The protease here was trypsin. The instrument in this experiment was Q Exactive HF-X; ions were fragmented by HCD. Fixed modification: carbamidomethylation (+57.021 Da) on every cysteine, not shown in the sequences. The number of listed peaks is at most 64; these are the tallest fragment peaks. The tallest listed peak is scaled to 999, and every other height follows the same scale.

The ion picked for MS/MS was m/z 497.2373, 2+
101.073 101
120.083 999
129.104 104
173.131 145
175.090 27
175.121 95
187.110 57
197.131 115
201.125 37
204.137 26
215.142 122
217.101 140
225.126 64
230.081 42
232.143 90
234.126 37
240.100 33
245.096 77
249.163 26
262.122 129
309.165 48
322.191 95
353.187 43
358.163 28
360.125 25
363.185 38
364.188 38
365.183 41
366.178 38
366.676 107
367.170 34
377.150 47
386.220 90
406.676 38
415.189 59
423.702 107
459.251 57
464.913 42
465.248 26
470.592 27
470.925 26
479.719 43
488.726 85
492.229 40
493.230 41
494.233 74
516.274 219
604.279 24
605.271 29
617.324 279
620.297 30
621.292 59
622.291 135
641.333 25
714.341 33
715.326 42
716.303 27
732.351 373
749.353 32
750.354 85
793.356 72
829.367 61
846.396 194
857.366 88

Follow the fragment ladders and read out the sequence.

The precursor ion (m/z 497.2373, charge 2+) has a neutral mass of 992.460 Da.

For the y series, read from the C-terminus and start from water plus a proton (19.018):
y1 175.121: +156.103 = R
y2 322.191: +147.070 = F
y3 459.251: +137.060 = H
y4 516.274: +57.023 = G
y5 617.324: +101.050 = T
y6 732.351: +115.027 = D
y7 846.396: +114.045 = N
Difference between MH+ and the last y ion: 147.07 = F

Reading from the N-terminal end, the b series starts at a proton (1.007):
b2 262.122: +261.115 = tentatively F + N, order unknown
b3 377.150: +115.028 = D

The spectrum is assigned to FNDTGHFR, calculated mass 992.446 Da.

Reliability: 0.99
Fragment matches:
120.083  immonium F
732.351  y6
617.324  y5
516.274  y4
846.396  y7
262.122  b2
366.676  y6++
423.702  y7++
322.191  y2
175.121  y1
488.726  precursor-NH3++
245.096  b2-NH3
829.367  y7-NH3
415.189  y7-NH3++
459.251  y3
309.165  y5++
377.150  b3
230.081  int(ND)
715.326  y6-NH3
234.126  a2
714.341  y6-H2O
358.163  y6-NH3++
360.125  b3-NH3